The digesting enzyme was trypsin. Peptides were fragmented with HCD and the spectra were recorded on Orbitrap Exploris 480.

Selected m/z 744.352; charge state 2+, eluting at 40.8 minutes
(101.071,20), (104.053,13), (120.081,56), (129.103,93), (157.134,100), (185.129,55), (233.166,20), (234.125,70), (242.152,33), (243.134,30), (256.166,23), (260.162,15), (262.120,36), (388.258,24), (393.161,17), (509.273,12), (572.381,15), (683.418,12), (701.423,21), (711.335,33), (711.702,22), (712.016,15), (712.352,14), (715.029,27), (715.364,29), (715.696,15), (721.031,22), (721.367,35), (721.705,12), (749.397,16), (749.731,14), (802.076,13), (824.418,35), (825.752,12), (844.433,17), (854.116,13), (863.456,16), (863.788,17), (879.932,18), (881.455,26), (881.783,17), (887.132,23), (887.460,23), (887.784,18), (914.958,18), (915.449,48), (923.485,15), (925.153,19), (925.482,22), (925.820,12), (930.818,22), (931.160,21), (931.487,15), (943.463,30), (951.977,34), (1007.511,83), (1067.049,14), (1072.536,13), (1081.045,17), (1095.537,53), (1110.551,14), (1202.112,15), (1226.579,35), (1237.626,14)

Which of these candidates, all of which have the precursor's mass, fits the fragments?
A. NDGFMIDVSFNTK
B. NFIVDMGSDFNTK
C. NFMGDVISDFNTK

NFMGDVISDFNTK, listed as C. Matching the b and y ions to the spectrum gives 2 for A, 4 for B and 8 for C.

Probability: 0.99
Peaks accounted for: [(104.053, "Imm-M"), (120.081, "Imm-F"), (129.103, "y1-H2O"), (234.125, "a2"), (262.120, "b2"), (393.161, "b3"), (509.273, "y4"), (711.335, "y6"), (824.418, "y7"), (923.485, "y8"), (1095.537, "y10"), (1226.579, "y11")]